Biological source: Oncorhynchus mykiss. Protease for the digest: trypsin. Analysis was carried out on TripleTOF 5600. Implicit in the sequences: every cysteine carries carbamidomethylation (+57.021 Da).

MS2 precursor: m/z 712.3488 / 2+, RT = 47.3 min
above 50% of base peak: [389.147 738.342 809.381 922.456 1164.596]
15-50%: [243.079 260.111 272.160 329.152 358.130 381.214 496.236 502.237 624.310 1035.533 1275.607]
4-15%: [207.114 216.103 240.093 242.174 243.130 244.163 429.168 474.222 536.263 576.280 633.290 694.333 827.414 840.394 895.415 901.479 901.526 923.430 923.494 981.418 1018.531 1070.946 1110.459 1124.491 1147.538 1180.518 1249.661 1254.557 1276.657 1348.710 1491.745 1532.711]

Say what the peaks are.
y3 = 381.214, y4 = 496.236, y5 = 624.310, y6 = 738.342, y7 = 809.381, y8 = 922.456, y9 = 1035.533, y10 = 1164.596, b2 = 260.111, b3 = 389.147, b4 = 502.237, y9-NH3 = 1018.531, y11-NH3 = 1275.607, b2-NH3 = 243.079

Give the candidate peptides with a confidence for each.
MQEILANQDFSK
Assignment confidence: 99%

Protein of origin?
EH domain-containing protein 1 (A0A8C7USJ5), residues 369 to 380; number of other genes with the same peptide: 2.

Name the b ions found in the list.
b2, b3 and b4.

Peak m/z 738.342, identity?
The peak at m/z 738.342 is y6: the last 6 residues (NQDFSK), charge 1+.